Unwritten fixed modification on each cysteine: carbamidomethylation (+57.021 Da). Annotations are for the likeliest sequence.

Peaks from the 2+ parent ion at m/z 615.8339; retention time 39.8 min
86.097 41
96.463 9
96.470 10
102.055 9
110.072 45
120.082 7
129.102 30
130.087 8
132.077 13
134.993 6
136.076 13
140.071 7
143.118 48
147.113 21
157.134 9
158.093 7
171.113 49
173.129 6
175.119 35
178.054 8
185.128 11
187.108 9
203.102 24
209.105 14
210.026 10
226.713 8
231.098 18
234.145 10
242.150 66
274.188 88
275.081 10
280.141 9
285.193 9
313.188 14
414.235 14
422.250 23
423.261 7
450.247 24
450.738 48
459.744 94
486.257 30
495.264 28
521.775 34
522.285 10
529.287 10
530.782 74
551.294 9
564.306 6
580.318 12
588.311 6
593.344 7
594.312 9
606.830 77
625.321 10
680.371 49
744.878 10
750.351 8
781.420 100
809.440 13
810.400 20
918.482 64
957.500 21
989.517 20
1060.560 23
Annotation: 86.097 = immonium L/I, 110.072 = immonium H, 120.082 = immonium F, 143.118 = a2, 158.093 = y1-NH3, 171.113 = b2, 175.119 = y1, 209.105 = int. AH, 242.150 = b3, 280.141 = int. AAH, 285.193 = a4, 313.188 = b4, 422.250 = a5, 450.247 = b5, 450.738 = y8-H2O++, 459.744 = y8++, 486.257 = y9-H2O++, 495.264 = y9++, 521.775 = y10-H2O++, 530.782 = y10++, 551.294 = b6, 580.318 = y11++, 593.344 = y5, 606.830 = prec-H2O++, 680.371 = y6, 781.420 = y7, 918.482 = y8, 989.517 = y9, 1060.560 = y10
Sequence: AVAAHTSASFIR
Confidence: near certain
Modifications: none
Elemental formula: C54H87N17O16
Error: +1.3 ppm
Cleavages seen: 8 of 11
From protein: Rpt-3 (WBGene00278825, A0A454Y1V2)
Stretches of unproven order: A8-I11

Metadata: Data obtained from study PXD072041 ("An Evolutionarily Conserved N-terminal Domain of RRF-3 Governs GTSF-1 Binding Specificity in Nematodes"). Organisms in this study: Caenorhabditis briggsae and Pristionchus pacificus. Sample conditions: material: whole animals (gravid adults); genotype: wild type; treatment: IgG control (rabbit IgG); time: adult; extract: immunoprecipitation. Cleaved with trypsin. Note that the data were acquired on Q Exactive Plus with HCD fragmentation.